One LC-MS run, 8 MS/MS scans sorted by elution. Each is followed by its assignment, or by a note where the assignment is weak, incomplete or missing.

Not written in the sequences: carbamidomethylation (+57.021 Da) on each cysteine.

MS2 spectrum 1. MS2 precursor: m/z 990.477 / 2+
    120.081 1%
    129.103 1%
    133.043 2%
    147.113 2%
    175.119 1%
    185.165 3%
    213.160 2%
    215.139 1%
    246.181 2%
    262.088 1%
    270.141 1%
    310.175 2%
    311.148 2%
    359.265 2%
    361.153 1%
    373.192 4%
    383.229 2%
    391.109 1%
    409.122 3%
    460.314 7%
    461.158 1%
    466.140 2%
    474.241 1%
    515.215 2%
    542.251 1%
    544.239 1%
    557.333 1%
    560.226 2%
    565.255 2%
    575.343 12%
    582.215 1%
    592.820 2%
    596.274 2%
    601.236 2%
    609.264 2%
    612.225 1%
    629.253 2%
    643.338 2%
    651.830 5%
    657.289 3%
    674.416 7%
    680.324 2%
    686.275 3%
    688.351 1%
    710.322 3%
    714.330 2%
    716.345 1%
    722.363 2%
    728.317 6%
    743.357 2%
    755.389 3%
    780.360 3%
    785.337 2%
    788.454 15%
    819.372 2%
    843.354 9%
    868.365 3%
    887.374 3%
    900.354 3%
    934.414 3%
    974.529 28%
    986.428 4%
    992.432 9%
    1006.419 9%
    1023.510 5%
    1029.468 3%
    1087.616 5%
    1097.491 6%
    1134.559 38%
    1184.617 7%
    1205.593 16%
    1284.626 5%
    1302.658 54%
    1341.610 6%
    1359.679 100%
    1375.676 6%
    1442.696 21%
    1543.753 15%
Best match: IVCTM(+15.99)GPACWNVDTLVK
ID confidence: confident, 99%
Chemical formula: C85H138N22O26S3 | From protein: Pyruvate kinase (BN1205_077720, A0A0F7UWM4)
Assigned peaks:
y1: 147.11
y2: 246.18
y3: 359.27
y4: 460.31
y5: 575.34
y6: 674.42
y7: 788.45
y8: 974.53
y9: 1134.56
y10: 1205.59
y11: 1302.66
y11++: 651.83
y12: 1359.68
b2: 213.16
b3: 373.19
b4: 474.24
b9: 1006.42
y1-H2O: 129.10
y5-H2O: 557.33
y11-H2O: 1284.63
y14-CH4SO: 1543.75
b12-CH4SO: 1341.61
a2: 185.17
internal TL: 215.14
internal CT: 262.09
internal VCT: 361.15
internal CTM(+15.99)-H2O: 391.11
internal CTM(+15.99): 409.12
internal CWN: 461.16
internal CTM(+15.99)G: 466.14
internal CWNV: 560.23
internal PACWN: 629.25
internal PACWNV: 728.32
imm(C(cam)): 133.04

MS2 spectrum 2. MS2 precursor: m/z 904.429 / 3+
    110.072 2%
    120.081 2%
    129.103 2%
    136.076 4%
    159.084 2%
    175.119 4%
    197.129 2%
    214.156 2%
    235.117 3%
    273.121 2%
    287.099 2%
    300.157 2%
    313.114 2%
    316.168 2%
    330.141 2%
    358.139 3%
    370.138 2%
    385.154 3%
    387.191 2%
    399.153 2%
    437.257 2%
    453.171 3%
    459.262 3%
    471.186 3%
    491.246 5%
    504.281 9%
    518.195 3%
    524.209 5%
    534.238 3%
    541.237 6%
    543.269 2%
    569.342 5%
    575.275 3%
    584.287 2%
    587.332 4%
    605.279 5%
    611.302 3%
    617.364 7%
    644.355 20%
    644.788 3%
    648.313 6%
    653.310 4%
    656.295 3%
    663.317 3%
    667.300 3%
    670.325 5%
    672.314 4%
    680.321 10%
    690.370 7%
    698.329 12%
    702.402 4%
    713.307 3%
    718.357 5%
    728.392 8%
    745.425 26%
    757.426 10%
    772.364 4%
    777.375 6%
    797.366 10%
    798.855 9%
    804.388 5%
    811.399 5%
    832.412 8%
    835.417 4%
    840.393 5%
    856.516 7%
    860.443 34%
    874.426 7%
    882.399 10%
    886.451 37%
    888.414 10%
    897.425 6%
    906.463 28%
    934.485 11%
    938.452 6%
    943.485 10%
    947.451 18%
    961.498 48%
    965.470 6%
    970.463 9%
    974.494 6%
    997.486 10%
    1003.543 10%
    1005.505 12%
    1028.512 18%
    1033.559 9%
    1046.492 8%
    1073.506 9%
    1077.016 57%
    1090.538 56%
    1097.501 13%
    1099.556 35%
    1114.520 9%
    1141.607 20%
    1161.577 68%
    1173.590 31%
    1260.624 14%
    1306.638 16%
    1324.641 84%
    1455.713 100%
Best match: GDNASYM(+15.99)PHVSLVYAETDQLSLER
ID confidence: confident, 99%
Chemical formula: C116H179N31O42S | From protein: Cyclic phosphodiesterase-like protein (BN1205_002050, B6KHI8)
Assigned peaks:
y1: 175.12
y4: 504.28
y5: 617.36
y6: 745.43
y7: 860.44
y8: 961.50
y9: 1090.54
y10: 1161.58
y11: 1324.64
b3: 287.10
b4: 358.14
b12++: 644.79
y6-NH3: 728.39
y8-H2O: 943.49
y9-NH3: 1073.51
y11-H2O: 1306.64
a4: 330.14
internal NAS: 273.12
imm(H): 110.07
imm(Y): 136.08

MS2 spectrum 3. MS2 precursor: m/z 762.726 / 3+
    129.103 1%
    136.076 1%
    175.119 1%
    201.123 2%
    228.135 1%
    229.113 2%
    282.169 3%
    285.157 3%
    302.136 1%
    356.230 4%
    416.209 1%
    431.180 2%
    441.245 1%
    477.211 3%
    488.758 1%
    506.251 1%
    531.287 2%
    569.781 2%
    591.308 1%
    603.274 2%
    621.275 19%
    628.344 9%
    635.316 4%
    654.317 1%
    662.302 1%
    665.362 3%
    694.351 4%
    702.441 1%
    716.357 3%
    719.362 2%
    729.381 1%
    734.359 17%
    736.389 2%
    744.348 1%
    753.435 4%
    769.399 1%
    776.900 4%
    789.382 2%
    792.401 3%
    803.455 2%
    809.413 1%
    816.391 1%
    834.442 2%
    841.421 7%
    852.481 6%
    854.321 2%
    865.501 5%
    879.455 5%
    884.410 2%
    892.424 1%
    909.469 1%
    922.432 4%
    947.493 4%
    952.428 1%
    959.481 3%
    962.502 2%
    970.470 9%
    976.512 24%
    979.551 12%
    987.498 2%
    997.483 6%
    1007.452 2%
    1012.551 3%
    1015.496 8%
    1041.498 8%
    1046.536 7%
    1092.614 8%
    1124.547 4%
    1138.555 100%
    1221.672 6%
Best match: RHPDDIPPSPQVYDYIVFK
ID confidence: fairly confident, 90%
Chemical formula: C107H156N26O30 | From protein: FFD and TFG box motifs protein (BN1205_016880, B9PHG6)
Assigned peaks:
y7: 947.49
y8: 1046.54
y13++: 776.90
b4: 506.25
b5: 621.28
b6: 734.36
b7++: 416.21
b9: 1015.50
y1-H2O: 129.10
y12-H2O++: 719.36
b5-H2O: 603.27
b5-H2O++: 302.14
b6-H2O: 716.36
b9-H2O: 997.48
a9: 987.50
imm(Y): 136.08
Probably co-isolated: SDVEINYSLIEIK (2+, m/z 761.91): b4 431.18, y6 702.44, y7 865.50, y8 979.55, y10 1221.67

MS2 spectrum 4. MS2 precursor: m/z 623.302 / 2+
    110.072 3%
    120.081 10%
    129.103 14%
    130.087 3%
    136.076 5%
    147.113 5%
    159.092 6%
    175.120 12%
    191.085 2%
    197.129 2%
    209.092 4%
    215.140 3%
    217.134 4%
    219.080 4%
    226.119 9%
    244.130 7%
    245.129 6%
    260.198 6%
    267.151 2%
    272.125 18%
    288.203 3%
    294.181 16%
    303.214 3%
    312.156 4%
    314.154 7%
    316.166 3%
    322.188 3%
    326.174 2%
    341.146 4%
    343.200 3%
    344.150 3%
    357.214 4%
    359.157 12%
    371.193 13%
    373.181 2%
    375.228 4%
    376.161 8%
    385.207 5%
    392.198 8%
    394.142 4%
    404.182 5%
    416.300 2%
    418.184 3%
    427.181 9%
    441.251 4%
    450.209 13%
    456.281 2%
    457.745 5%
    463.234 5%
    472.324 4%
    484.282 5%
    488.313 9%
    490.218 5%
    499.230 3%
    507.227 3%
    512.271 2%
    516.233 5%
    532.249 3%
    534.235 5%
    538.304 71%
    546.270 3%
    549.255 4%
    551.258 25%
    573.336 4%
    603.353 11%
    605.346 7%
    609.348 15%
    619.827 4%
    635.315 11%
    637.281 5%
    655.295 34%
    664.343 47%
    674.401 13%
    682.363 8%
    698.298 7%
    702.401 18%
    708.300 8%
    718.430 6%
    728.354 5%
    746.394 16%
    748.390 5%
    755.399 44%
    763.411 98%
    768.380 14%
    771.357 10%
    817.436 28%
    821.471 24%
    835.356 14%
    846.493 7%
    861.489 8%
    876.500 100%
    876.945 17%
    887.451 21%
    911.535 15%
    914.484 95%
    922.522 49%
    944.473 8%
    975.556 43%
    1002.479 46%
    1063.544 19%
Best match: DKDMFAPFFK
ID confidence: confident, 99%
Chemical formula: C60H84N12O15S | From protein: Ubiquinol-cytochrome C family reductase UQCRX/QCR9-like protein (BN1205_047565, A0A125YZ24)
Assigned peaks:
y1: 147.11
y2: 294.18
y3: 441.25
y4: 538.30
y5: 609.35
y7: 887.45
y8: 1002.48
b2: 244.13
b3: 359.16
b6: 708.30
y1-H2O: 129.10
y1-NH3: 130.09
b2-H2O: 226.12
b3-H2O: 341.15
imm(F): 120.08
Probably co-isolated: MSLPDVDLDLK (2+, m/z 623.33): b2 219.08, y2 260.20, y3 375.23, y4 488.31, y6 702.40, y7 817.44, y8 914.48

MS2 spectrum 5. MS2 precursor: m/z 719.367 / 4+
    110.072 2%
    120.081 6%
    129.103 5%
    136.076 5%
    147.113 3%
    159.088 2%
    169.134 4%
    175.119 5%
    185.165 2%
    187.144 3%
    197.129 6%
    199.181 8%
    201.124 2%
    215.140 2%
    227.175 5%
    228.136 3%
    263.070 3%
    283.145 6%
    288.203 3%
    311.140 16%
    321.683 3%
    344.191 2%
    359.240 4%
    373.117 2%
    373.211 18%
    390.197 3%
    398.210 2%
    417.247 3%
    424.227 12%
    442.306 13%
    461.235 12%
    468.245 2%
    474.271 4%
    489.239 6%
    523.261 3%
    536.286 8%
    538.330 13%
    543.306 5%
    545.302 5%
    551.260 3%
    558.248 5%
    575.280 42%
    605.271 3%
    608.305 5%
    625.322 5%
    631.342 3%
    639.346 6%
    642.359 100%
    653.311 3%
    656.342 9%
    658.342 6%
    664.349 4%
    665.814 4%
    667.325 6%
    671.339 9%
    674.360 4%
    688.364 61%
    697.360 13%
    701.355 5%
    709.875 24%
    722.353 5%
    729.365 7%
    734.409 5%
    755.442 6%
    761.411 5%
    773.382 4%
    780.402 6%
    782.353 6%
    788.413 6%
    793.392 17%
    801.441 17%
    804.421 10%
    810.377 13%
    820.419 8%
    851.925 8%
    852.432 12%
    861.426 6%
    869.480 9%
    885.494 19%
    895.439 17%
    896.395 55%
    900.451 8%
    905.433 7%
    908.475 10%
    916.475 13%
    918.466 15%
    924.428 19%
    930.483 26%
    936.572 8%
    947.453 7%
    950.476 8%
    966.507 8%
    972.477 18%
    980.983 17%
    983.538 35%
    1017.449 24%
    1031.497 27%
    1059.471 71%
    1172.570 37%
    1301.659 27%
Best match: ILM(+15.99)DPGKDEGLM(+15.99)KIEIEEILNAQDK
ID confidence: confident, 99%
Chemical formula: C123H208N30O44S2 | From protein: Calcium-binding protein TgpCaBP (TGRH88_074190, A0A7J6K452)
Assigned peaks:
y1: 147.11
y3: 390.20
y4: 461.24
y5: 575.28
y6: 688.36
y7: 801.44
y8: 930.48
y11: 1301.66
b2: 227.18
b4: 489.24
b15++: 851.93
b16++: 908.48
y1-H2O: 129.10
y5-NH3: 558.25
y6-NH3: 671.34
b13-NH3++: 722.35
a2: 199.18
b15++ M+1: 852.43

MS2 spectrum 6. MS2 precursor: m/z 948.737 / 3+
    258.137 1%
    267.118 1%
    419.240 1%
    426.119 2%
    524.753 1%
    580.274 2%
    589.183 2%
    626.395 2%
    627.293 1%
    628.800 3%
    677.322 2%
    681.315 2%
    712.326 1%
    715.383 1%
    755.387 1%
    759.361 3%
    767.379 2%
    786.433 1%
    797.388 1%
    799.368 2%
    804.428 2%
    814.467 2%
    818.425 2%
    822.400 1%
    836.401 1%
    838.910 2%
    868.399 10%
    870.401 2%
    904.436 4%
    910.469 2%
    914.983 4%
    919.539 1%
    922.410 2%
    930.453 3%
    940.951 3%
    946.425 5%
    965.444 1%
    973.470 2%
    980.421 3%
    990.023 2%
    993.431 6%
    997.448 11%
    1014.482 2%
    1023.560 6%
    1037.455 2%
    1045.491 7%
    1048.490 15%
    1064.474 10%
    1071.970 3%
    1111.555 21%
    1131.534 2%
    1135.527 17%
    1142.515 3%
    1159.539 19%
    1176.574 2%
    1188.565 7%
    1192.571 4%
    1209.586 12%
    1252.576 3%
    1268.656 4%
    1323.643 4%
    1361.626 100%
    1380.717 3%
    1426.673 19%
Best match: M(+15.99)FFGGDDDFGPFGSVGM(+15.99)GSHSNFPFR
ID confidence: tentative, 60%
Also possible: none of these (tentative, 40%)
Assigned peaks:
y3: 419.24
y6: 767.38
y7: 904.44
y9: 1048.49
y9++: 524.75
y11: 1252.58
y16++: 870.40
y8-H2O: 973.47
y10-CH4SO: 1131.53
a2: 267.12
Probably co-isolated: DSENKGPAFVNPLIPESPEEEELFR (3+, m/z 948.47): y6 822.40, b9 946.43, b10 1045.49, y9 1135.53, b11 1159.54, y11 1361.63

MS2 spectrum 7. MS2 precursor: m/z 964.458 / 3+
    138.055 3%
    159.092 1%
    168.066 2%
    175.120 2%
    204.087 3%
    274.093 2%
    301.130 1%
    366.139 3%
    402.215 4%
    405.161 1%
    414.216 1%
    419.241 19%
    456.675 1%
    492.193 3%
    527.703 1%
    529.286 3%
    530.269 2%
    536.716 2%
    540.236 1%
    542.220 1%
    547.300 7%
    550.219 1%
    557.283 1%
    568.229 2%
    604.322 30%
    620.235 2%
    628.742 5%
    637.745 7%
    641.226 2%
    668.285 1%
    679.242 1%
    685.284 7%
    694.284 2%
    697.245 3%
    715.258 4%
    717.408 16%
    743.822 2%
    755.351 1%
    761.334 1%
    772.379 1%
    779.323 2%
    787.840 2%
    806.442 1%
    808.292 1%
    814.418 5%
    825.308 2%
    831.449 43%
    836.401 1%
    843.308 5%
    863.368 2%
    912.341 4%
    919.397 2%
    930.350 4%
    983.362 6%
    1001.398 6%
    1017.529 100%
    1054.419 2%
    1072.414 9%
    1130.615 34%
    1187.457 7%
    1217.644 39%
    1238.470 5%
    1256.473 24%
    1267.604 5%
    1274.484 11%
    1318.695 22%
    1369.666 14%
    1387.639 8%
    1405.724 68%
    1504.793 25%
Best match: TTSDYM(+15.99)QSAADSLVSTSLWNIGQPFR
ID confidence: confident, 99%
Chemical formula: C125H191N33O44S
Assigned peaks:
y1: 175.12
y3: 419.24
y4: 547.30
y5: 604.32
y6: 717.41
y7: 831.45
y8: 1017.53
y9: 1130.62
y10: 1217.64
y11: 1318.70
y12: 1405.72
y13: 1504.79
b4: 405.16
b5: 568.23
b6: 715.26
b8: 930.35
b9: 1001.40
b10: 1072.41
b11: 1187.46
b12: 1274.48
y3-NH3: 402.22
y4-H2O: 529.29
y4-NH3: 530.27
y7-NH3: 814.42
b5-H2O: 550.22
b6-H2O: 697.25
b7-CH4SO: 779.32
b7-H2O: 825.31
b8-H2O: 912.34
b10-H2O: 1054.42
b12-H2O: 1256.47
internal WN: 301.13
internal LWN: 414.22
imm(W): 159.09

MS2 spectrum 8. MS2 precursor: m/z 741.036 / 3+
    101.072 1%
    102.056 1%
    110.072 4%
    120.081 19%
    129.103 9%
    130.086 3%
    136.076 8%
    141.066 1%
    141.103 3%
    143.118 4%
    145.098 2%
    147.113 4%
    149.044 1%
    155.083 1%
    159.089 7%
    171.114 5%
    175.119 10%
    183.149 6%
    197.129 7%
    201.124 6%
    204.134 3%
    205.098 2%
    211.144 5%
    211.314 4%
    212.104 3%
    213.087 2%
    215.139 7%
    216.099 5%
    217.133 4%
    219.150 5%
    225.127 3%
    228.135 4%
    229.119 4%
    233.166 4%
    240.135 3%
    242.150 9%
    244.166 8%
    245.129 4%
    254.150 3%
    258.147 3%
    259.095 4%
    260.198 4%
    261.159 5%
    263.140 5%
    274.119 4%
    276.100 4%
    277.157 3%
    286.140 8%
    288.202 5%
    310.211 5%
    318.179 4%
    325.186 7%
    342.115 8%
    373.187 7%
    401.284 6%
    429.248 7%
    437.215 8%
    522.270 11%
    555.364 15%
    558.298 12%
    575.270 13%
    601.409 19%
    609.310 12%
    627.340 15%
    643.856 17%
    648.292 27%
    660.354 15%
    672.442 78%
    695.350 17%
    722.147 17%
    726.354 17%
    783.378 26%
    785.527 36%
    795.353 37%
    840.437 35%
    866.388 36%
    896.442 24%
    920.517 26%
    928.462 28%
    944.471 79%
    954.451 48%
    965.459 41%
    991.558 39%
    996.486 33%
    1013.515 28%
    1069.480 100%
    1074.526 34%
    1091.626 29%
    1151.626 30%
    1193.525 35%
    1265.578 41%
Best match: AGVTDSLSAAAVAAAVAFGDEEAK
ID confidence: fairly confident, 90%
Chemical formula: C95H153N25O36
Assigned peaks:
y1: 147.11
y7: 795.35
y8: 866.39
y9: 965.46
b3: 228.14
b11: 944.47
y1-H2O: 129.10
y1-NH3: 130.09
y2-NH3: 201.12
a2: 101.07
imm(E): 102.06
imm(F): 120.08

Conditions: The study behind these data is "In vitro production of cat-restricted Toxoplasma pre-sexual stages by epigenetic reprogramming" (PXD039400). The study's record names Homo sapiens and Toxoplasma gondii RH. Experimental condition: strain: RH AP2XII-1 mAID / AP2XI-2 mAID; material: infected human foreskin fibroblast cells; genotype: AP2XII-1 and AP2XI-2 conditional double knockdown (auxin-inducible degron); treatment: indole-3-acetic acid (AP2 depletion); time: 48 h; medium: DMEM with 10% fetal bovine serum. Digestion: trypsin. The mass spectrometer was Q Exactive HF.